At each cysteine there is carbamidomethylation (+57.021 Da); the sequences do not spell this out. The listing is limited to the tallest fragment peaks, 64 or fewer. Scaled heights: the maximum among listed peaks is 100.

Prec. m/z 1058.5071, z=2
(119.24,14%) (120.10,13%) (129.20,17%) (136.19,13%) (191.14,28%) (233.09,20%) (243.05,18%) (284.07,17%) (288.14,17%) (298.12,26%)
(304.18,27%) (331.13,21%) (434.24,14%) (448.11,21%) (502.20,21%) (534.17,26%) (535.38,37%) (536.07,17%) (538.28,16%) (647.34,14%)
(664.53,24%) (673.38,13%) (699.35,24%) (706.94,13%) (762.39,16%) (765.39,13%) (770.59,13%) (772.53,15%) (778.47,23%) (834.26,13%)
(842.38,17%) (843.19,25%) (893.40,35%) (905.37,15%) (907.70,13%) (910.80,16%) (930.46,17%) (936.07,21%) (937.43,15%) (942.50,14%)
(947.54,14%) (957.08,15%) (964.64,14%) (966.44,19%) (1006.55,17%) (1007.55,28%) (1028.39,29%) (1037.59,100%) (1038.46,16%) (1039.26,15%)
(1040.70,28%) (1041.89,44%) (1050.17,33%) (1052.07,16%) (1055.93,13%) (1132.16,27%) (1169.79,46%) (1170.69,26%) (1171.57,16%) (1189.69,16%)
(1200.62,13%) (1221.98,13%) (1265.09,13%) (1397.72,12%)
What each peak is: 288.14 is y2, 448.11 is y3, 535.38 is y4, 778.47 is y6, 893.40 is y7, 1006.55 is y8, 1169.79 is y9, 842.38 is y14^2+, 191.14 is b1, 304.18 is b2, 534.17 is b4, 834.26 is b7, 947.54 is b8, 930.46 is b8-17, 136.19 is immonium Y, 1170.69 is y9 iso1
Likeliest peptide: (+43.01)-FLETGENLYIDDKSCLR - fairly high
Molecular formula: C91H142N24O32S
Calculated monoisotopic mass: 2114.9943 Da
Precursor mass error: +2.5 ppm
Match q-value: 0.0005
Residues the ladder does not order: G5-N7, D12-K13, L16-R17

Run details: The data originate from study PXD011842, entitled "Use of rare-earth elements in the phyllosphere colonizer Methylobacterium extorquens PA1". The sample is from Methylorubrum extorquens PA1. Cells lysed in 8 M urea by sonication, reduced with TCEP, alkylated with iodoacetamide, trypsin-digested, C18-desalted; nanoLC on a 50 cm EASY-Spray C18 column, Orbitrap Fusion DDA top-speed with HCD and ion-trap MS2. Conditions of this sample: strain: PA1; material: bacterial cells. The proteins underwent trypsin digestion. Measured on Orbitrap Fusion (HCD). Fragment m/z values are accurate only to about 0.5.